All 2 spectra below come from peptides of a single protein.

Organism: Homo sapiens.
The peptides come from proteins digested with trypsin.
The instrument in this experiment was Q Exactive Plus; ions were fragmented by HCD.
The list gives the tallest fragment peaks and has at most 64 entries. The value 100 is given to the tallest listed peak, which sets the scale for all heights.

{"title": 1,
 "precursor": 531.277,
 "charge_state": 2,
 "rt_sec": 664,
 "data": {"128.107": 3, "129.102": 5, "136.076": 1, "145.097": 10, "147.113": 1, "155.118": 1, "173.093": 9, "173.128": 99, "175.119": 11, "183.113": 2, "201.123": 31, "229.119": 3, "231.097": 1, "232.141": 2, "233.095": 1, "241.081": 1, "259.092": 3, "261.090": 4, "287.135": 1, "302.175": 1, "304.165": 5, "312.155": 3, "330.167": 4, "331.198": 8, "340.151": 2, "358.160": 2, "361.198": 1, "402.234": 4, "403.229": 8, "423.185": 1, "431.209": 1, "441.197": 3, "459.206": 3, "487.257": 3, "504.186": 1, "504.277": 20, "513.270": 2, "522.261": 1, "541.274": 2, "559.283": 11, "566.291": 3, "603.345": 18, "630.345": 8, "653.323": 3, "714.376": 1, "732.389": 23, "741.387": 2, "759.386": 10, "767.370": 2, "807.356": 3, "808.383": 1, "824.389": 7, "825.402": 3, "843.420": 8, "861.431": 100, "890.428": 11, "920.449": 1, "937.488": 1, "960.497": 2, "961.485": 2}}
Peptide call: TVEEVTVER
Probability correct: 0.99
Close rivals: nothing close
Fragment assignments: a2 173.128; y1 175.119; b2-H2O 183.113; b2 201.123; VE internal 229.119; EE-CO internal 231.097; EE-H2O internal 241.081; EE internal 259.092; y2-NH3 287.135; y5^2+ 302.175; y2 304.165; b3-H2O 312.155; b3 330.167; VEE-H2O internal 340.151; VEE internal 358.160; y3 403.229; b4-H2O 441.197; b4 459.206; y4 504.277; y5 603.345; y6-H2O 714.376; y6 732.389; y7-H2O 843.420; y7 861.431; y8 960.497

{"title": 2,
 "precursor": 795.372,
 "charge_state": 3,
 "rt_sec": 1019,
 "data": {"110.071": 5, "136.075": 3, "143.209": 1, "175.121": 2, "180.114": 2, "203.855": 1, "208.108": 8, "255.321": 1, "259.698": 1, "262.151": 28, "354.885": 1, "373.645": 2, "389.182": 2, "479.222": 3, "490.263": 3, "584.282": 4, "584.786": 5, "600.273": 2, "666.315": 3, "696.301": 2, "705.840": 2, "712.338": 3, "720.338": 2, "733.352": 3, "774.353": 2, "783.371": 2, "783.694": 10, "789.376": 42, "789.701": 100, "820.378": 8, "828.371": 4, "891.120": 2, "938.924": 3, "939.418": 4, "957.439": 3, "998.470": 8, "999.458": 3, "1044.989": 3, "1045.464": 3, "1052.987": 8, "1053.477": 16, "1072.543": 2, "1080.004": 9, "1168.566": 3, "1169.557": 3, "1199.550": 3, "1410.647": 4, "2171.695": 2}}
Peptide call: QPYPSRPPFDNQHSQDLDSR
Probability correct: 0.99
Close rivals: nothing close
Fragment assignments: immonium H 110.071; immonium Y 136.075; y1 175.121; b2-H2O 208.108; y2 262.151; b3 389.182; y8^2+ 479.222; y4 490.263; b10-H2O^2+ 584.282; b10-H2O^2+ 13C 584.786; y10^2+ 600.273; b6-NH3 712.338; y18^3+ 720.338; y6 733.352; b13-NH3^2+ 774.353; precursor-H2O^3+ 789.376; precursor-NH3^3+ 789.701; y7 820.378; y14^2+ 828.371; b16-H2O^2+ 938.924; y8-H2O 939.418; y8 957.439; y17^2+ 998.470; b18-H2O^2+ 1052.987; b18-NH3^2+ 1053.477; y18^2+ 1080.004; y10 1199.550; b12-NH3 1410.647

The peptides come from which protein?
Tight junction protein 1 (TJP1, Q07157).